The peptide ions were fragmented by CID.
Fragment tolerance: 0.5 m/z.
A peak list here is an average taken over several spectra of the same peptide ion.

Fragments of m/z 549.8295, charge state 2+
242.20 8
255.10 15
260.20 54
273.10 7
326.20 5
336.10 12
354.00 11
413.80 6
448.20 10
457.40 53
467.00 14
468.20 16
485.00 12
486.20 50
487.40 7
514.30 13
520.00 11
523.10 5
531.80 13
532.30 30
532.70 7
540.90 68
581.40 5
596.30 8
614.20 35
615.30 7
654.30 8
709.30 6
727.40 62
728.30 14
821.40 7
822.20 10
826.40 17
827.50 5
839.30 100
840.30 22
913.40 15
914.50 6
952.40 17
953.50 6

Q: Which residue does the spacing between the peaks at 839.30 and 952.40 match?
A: Here the gap is 113.10, a match for leucine or isoleucine (L/I) with its residue mass of 113.08.

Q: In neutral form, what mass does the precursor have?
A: Applying (m/z − 1.00728) × 2 yields 1097.644 Da.

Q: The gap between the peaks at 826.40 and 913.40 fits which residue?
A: The gap comes to 87.00. The residue that fits is serine (S), residue mass 87.03.

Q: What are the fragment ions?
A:
260.20 y2
486.20 y4
614.20 y5
727.40 y6
826.40 y7
413.80 y7²⁺
913.40 y8
457.40 y8²⁺
514.30 y9²⁺
273.10 b3
485.00 b5
839.30 b8
952.40 b9
242.20 y2-H2O
709.30 y6-H2O
448.20 y8-H2O²⁺
255.10 b3-H2O
354.00 b4-H2O
821.40 b8-H2O
468.20 y4-H2O or b5-NH3
540.90 precursor-H2O²⁺
487.40 y4 13C
615.30 y5 13C
728.30 y6 13C
827.50 y7 13C
840.30 b8 13C
914.50 y8 13C
953.50 b9 13C

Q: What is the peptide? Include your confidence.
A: ANSVLKPEIK, very strong, 99%

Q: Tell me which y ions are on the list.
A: y2, y4, y5, y6, y7, y8 and y9.

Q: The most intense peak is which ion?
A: At m/z 839.30: b8, corresponding to the first 8 residues (ANSVLKPE), charge 1+.

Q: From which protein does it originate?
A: Aerobic glycerol-3-phosphate dehydrogenase (glpD, P13035), residues 127 to 136.